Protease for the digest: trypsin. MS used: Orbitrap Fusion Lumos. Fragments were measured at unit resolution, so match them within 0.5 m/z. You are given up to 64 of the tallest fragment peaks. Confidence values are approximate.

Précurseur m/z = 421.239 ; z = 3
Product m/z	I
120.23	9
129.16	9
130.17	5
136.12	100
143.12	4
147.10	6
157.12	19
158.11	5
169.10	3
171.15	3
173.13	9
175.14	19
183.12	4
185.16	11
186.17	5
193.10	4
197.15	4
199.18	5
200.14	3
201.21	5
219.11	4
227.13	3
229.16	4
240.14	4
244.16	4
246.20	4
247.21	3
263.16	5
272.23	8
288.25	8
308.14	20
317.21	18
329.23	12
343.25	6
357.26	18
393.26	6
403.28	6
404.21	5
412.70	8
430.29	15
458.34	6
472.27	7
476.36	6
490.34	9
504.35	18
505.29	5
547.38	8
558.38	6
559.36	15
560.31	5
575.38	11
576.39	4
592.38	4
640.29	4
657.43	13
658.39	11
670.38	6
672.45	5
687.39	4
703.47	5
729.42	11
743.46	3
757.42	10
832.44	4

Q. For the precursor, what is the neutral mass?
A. (m/z − 1.00728) × 3 = 1260.695 Da.

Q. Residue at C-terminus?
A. R = arginine.

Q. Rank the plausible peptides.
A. RDGFVQTILGR
How sure: strong

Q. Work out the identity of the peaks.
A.
m/z 175.14: y1
m/z 173.13: y3^2
m/z 559.36: y5
m/z 687.39: y6
m/z 272.23: b2
m/z 136.12: b2^2
m/z 329.23: b3
m/z 476.36: b4
m/z 575.38: b5
m/z 288.25: b5^2
m/z 703.47: b6
m/z 157.12: y1-H2O
m/z 129.16: a1
m/z 244.16: a2
m/z 120.23: imm F
m/z 560.31: y5 13C
m/z 576.39: b5 13C